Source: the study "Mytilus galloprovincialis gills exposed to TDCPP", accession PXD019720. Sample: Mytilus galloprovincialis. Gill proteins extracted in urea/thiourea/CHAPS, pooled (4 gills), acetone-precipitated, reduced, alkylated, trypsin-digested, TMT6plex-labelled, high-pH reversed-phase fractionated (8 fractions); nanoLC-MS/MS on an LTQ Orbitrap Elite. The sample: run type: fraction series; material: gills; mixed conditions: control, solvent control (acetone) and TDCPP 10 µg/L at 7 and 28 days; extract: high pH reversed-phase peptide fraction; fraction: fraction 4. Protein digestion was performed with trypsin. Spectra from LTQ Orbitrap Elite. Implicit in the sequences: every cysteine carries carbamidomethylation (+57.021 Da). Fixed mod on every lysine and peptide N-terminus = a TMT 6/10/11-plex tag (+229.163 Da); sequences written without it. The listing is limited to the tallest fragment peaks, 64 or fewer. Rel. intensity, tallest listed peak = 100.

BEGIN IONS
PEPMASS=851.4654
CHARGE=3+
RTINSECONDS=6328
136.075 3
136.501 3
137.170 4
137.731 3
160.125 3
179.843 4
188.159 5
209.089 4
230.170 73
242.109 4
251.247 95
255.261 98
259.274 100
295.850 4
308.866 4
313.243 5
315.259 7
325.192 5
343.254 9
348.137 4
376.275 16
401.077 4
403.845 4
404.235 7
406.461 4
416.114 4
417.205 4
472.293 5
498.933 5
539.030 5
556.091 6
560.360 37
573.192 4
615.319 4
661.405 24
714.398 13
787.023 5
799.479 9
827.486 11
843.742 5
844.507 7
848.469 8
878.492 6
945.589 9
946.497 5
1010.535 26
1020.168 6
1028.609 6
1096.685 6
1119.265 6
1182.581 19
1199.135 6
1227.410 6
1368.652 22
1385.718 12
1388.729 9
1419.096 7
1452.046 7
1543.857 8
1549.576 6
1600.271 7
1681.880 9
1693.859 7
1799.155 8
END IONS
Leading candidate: LEQNLKGEGDYGETPSK
Posterior probability: 99%
Modified residues: only the fixed ones | Calculated mass: 2551.3738 Da | Explained intensity: 33% | Taxon: Mytilus galloprovincialis | Precursor neutral mass: 2551.374 Da | Residues the ladder does not order: Q3-N4, G7-E8, G9-D10, Y11-E13, P15-S16
Annotation: 136.08 [imm. Y] | 230.17 [tag ion] | 315.26 [a1] | 343.25 [b1] | 376.28 [y1] | 472.29 [b2] | 560.36 [y3] | 661.41 [y4] | 714.40 [b4] | 827.49 [b5] | 946.50 [b13²⁺] | 1010.54 [y7] | 1182.58 [y9] | 1368.65 [y11]